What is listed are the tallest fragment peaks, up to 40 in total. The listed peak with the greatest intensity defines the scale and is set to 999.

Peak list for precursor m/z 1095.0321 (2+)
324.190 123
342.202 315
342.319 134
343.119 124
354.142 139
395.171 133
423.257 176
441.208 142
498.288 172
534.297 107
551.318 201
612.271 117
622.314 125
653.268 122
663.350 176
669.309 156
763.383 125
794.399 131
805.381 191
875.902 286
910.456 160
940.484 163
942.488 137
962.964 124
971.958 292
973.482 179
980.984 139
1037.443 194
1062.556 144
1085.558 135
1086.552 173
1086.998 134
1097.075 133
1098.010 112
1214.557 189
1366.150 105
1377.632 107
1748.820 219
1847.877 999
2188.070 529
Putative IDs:
- EVIVGPDTTSYSLADLSPSTH (0.70)
Precursor neutral mass: 2188.050 Da
Marked peaks: 1847.877 is y18+ | 342.202 is b3+ | 971.958 is y19-H2O++ | 1748.820 is y17+ | 423.257 is b4-H2O+ | 498.288 is b5+ | 940.484 is y9+ | 441.208 is y4+ | 980.984 is y19++ | 324.190 is b3-H2O+

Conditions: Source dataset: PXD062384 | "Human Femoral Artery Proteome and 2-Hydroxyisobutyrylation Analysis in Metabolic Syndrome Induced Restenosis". Sample: Homo sapiens. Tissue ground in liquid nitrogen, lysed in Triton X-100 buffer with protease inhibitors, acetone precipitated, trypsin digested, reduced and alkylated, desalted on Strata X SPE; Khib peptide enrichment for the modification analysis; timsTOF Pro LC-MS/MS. The protein sample was treated with trypsin for digestion. The instrument used was timsTOF Pro. Charge deconvolution was applied to those fragments whose charge was readable.